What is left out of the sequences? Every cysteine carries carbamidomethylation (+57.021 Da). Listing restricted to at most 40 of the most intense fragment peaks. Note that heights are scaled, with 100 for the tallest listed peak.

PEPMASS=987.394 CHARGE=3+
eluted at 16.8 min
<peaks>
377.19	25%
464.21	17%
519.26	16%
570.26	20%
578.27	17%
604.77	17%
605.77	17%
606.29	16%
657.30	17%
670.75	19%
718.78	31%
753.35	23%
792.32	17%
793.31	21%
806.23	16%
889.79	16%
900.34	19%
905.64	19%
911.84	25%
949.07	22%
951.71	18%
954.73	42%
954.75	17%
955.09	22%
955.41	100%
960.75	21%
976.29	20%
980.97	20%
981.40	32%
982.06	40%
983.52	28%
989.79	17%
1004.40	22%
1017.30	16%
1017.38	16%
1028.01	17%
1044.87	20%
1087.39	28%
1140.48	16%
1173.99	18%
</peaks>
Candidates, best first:
  S[+79.9663]PEGPREEEAAGGEEESPDSSPHGEASR, probability 35%
  SPEGPREEEAAGGEEES[+79.9663]PDSSPHGEASR, probability 20%
These differ only in where the modification sits.
Peaks accounted for (first sequence):
| m/z | ion |
|---|---|
| 519.26 | y5 |
| 753.35 | y7 +PH |
| 377.19 | y7(2+) |
| 464.21 | y9(2+) +SS |
| 570.26 | y11(2+) +PD |
| 1017.38 | b19(2+) |
| 604.77 | y12-H2O(2+) |
| 954.75 | prec-H3PO4(3+) |
| 981.40 | prec-H2O(3+) |

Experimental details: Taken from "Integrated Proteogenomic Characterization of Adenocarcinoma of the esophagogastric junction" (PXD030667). The analysed material came from Homo sapiens. The protein sample was treated with trypsin for digestion. Spectra from autoflex.